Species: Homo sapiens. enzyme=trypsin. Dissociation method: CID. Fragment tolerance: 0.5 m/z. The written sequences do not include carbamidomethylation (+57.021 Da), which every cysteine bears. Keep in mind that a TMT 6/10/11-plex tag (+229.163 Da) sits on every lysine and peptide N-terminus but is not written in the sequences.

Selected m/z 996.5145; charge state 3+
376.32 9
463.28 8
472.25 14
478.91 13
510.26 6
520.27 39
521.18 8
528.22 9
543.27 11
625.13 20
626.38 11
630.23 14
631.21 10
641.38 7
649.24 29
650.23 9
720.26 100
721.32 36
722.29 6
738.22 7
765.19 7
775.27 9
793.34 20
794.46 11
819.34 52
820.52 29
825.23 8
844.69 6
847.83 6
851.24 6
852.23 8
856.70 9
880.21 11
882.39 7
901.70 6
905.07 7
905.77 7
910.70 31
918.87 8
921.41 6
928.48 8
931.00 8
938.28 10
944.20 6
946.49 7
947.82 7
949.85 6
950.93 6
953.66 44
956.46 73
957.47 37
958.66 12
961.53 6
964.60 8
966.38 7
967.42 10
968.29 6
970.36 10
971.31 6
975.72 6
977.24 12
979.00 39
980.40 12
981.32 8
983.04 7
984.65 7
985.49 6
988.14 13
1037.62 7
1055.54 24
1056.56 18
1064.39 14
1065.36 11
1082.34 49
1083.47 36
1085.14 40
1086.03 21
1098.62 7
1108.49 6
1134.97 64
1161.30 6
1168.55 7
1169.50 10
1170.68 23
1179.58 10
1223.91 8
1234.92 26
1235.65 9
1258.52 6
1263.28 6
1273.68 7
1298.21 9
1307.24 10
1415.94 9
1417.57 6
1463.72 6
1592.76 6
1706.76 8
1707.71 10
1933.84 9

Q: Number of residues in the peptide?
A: 24 amino acid residues.

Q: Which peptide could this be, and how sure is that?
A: LEASYSDSPPGEEDLLVHVAEGSK
Probability correct: 0.99
Competing matches: n/a

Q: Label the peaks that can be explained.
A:
376.32,y1
463.28,y2
520.27,y3
649.24,y4
720.26,y5
819.34,y6
956.46,y7
478.91,y7++
1055.54,y8
528.22,y8++
1168.55,y9
641.38,y10++
856.70,y14++
905.07,y15++
953.66,y16++
472.25,b2
543.27,b3
630.23,b4
793.34,b5
880.21,b6
1082.34,b8
1706.76,b14
910.70,b15++
1085.14,b18++
1134.97,b19++
1234.92,b21++
1263.28,b22++
988.14,y17-H2O++
775.27,b5-H2O
1064.39,b8-H2O
967.42,a7 or b16++
1179.58,y20++ or b9
521.18,y3 isotope
650.23,y4 isotope
721.32,y5 isotope
794.46,b5 isotope
820.52,y6 isotope
957.47,y7 isotope
1056.56,y8 isotope
1065.36,b8-H2O isotope
1083.47,b8 isotope
1707.71,b14 isotope

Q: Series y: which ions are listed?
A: y1, y2, y3, y4, y5, y6, y7, y8, y9, y10, y14, y15 and y16.

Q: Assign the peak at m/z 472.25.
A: The peak at m/z 472.25 is the ion b2, which here means the first 2 residues (LE), charge 1+.

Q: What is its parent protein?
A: Autophagy-related protein 9A (ATG9A, Q7Z3C6), residues 11 to 34.

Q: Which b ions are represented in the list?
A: b2, b3, b4, b5, b6, b8, b14, b15, b18, b19, b21 and b22.